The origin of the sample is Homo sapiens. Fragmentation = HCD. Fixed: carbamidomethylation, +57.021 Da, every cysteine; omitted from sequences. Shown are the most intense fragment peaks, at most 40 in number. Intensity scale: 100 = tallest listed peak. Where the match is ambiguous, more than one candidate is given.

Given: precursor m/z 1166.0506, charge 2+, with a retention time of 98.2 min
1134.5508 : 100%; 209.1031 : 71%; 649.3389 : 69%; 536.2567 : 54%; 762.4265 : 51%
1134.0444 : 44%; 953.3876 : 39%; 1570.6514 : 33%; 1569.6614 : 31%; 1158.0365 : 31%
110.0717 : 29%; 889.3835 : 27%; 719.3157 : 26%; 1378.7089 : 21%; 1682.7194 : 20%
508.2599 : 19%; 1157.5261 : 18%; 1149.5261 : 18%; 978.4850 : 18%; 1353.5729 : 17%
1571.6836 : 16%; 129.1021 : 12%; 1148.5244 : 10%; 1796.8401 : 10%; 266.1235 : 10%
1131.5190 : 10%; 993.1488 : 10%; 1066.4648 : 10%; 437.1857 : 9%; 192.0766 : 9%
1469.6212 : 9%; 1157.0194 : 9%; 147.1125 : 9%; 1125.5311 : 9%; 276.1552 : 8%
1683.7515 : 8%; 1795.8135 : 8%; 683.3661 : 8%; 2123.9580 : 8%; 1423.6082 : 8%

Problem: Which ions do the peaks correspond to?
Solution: {"110.0717": "immonium H", "129.1021": "y1-H2O", "147.1125": "y1", "209.1031": "b2", "266.1235": "b3", "276.1552": "y2", "437.1857": "b5", "508.2599": "a6", "536.2567": "b6", "649.3389": "b7", "719.3157": "y6", "762.4265": "b8", "889.3835": "y8-CH4SO", "953.3876": "y8", "978.4850": "b10", "1066.4648": "y9", "1134.0444": "p-CH4SO 2+", "1134.5508": "p-CH4SO 2+ M+1", "1157.5261": "p-NH3 2+", "1158.0365": "p-NH3 2+ M+1", "1353.5729": "y11", "1378.7089": "b13", "1569.6614": "y13", "1570.6514": "y13 M+1", "1795.8135": "y15"}

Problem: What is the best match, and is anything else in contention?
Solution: AHGGNVLITDTWISM[+15.9949]GQEEEK (very high, 99%)

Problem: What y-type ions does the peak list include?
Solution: y1, y2, y6, y8, y9, y11, y13 and y15.